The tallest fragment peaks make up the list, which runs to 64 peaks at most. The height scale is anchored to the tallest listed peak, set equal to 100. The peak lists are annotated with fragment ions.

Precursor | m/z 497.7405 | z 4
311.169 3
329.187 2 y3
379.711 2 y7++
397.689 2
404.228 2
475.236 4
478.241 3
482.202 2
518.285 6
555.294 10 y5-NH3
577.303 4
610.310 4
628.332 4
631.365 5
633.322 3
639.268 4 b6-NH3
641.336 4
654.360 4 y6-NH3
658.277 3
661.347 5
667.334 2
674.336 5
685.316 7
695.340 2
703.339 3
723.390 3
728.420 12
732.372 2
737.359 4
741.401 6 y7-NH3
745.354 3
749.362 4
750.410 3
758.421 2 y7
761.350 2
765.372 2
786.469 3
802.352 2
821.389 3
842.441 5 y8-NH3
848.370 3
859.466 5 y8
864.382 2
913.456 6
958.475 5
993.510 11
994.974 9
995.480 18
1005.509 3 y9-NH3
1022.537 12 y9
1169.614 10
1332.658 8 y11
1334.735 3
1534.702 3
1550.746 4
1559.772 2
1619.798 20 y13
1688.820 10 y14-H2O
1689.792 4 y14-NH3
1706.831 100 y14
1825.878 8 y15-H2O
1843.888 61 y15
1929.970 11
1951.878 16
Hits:
  GSHSMRYFYTSVSRPGR - almost certain, 99%
PTMs: none; Matched intensity: 55%; Bond coverage: 8 of 16; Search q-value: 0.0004

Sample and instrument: The sample analysed here came from Homo sapiens. Conditions of this sample: material: pleural effusion cells; clinical group: epithelioid malignant pleural mesothelioma; extract: HLA class I peptides (W6/32 immunoprecipitation). Was there a digestion step? No, the peptides were measured without protease treatment. Acquired on Bruker Daltonics timsTOF series.